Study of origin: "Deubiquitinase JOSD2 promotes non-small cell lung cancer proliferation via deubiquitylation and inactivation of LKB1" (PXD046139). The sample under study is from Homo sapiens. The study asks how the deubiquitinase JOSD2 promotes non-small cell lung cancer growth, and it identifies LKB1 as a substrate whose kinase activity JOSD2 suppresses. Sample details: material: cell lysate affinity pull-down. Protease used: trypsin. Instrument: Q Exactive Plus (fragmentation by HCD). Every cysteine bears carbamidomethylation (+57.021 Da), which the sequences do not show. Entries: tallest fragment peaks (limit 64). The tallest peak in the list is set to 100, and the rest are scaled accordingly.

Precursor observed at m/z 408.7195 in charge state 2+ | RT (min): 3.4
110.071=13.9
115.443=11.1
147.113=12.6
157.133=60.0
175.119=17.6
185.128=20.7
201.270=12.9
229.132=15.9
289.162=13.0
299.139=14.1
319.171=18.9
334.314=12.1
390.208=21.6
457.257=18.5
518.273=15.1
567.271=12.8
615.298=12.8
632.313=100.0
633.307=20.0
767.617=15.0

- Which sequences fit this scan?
  AINQAGSR - almost certain

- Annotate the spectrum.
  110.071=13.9 unknown
115.443=11.1 unknown
147.113=12.6 unknown
157.133=60.0 a2
175.119=17.6 y1
185.128=20.7 b2
201.270=12.9 unknown
229.132=15.9 unknown
289.162=13.0 unknown
299.139=14.1 unknown
319.171=18.9 y3
334.314=12.1 unknown
390.208=21.6 y4
457.257=18.5 unknown
518.273=15.1 unknown
567.271=12.8 unknown
615.298=12.8 unknown
632.313=100.0 y6
633.307=20.0 unknown
767.617=15.0 unknown